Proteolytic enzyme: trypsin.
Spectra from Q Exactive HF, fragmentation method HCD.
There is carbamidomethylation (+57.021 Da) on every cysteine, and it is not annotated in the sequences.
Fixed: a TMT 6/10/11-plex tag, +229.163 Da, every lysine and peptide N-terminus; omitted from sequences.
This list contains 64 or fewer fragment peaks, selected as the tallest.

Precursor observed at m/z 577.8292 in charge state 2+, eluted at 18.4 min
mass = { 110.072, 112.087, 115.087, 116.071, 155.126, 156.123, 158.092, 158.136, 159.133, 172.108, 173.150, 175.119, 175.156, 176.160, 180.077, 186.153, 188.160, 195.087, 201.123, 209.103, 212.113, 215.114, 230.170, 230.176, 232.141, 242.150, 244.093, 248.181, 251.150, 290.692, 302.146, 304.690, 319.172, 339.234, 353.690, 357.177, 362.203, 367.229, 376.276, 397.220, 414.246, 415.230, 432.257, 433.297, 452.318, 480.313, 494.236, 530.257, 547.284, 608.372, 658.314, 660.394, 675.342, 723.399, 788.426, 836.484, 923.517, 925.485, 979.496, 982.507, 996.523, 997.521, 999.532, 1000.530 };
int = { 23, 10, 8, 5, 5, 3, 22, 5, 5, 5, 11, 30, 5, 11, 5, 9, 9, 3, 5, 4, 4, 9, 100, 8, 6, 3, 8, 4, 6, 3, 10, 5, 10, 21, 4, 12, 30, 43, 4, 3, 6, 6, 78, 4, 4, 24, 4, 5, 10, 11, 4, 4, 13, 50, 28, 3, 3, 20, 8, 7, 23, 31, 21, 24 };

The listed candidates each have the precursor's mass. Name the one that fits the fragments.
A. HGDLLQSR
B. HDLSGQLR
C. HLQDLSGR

C
b and y ions matched: 3 for A, 3 for B and 14 for C.

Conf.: very high
Peak assignments: immonium H at 110.072; immonium R-NH3 at 112.087; y_1-NH3 at 158.092; y_1 at 175.119; LS internal at 201.123; y_2-NH3 at 215.114; intact tag at 230.170; y_2 at 232.141; LQ internal at 242.150; QD internal at 244.093; y_3-NH3 at 302.146; y_3 at 319.172; a_1 at 339.234; b_4-NH3++ at 353.690; LQD internal at 357.177; b_4++ at 362.203; b_1 at 367.229; y_4-H2O at 414.246; y_4-NH3 at 415.230; y_4 at 432.257; a_2 at 452.318; b_2 at 480.313; y_5-NH3 at 530.257; y_5 at 547.284; b_3 at 608.372; y_6-NH3 at 658.314; y_6 at 675.342; b_4 at 723.399; y_7 at 788.426; b_5 at 836.484; b_6 at 923.517